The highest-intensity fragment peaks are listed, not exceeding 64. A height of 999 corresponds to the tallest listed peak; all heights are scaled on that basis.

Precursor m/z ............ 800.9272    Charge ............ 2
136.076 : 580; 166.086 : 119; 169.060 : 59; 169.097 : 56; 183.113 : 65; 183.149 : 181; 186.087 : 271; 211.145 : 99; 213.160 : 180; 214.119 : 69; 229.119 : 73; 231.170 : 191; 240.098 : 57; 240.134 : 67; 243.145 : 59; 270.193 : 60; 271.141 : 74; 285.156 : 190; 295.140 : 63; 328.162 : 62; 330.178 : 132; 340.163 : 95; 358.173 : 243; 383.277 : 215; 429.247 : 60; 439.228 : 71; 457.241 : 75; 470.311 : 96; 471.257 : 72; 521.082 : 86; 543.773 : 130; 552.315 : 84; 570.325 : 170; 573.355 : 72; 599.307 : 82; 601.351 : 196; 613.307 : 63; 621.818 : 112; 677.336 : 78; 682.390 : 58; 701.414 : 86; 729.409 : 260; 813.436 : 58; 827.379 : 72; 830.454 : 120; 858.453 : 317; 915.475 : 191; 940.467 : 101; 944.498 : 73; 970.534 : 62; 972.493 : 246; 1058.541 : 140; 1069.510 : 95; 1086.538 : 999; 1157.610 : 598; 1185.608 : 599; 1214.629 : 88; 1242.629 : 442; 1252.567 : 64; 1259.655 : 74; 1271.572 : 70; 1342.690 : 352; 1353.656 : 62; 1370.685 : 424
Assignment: RIISMQEGGNVGQVL, probability 0.99
Mods: none | Error: -0.3 ppm | Matched intensity: 69% | Bond coverage: 12 of 14 | Taxon: Caenorhabditis elegans | Measured neutral mass: 1599.840 Da
Explained peaks:
* 186.087 = GQ internal
* 213.160 = y2-H2O
* 214.119 = NV internal
* 231.170 = y2
* 270.193 = b2
* 271.141 = GNV internal
* 285.156 = VGQ internal
* 328.162 = GGNV internal
* 383.277 = b3
* 470.311 = b4
* 543.773 = b10^2
* 573.355 = a5
* 601.351 = b5
* 613.307 = b12-NH3^2
* 621.818 = b12^2
* 677.336 = b13-NH3^2
* 701.414 = a6
* 729.409 = b6
* 830.454 = a7
* 858.453 = b7
* 915.475 = b8
* 944.498 = a9
* 972.493 = b9
* 1058.541 = a10
* 1069.510 = b10-NH3
* 1086.538 = b10
* 1157.610 = a11
* 1185.608 = b11
* 1214.629 = a12
* 1242.629 = b12
* 1342.690 = a13
* 1353.656 = b13-NH3
* 1370.685 = b13

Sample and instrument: The biological material was derived from Caenorhabditis elegans. Conditions of this sample: strain: syp-4::ha(ie29); gfp::cosa-1(meIs8); genotype: HA-tagged SYP-4, GFP-tagged COSA-1; material: meiotic nuclei from germline; time: young adult (48 hours after L1); medium: peptone-enriched nematode growth medium with E. coli OP50; treatment: bait: anti-HA antibody (SYP-4::HA); extract: anti-HA immunoprecipitation, in-gel digestion. Protease: chymotrypsin.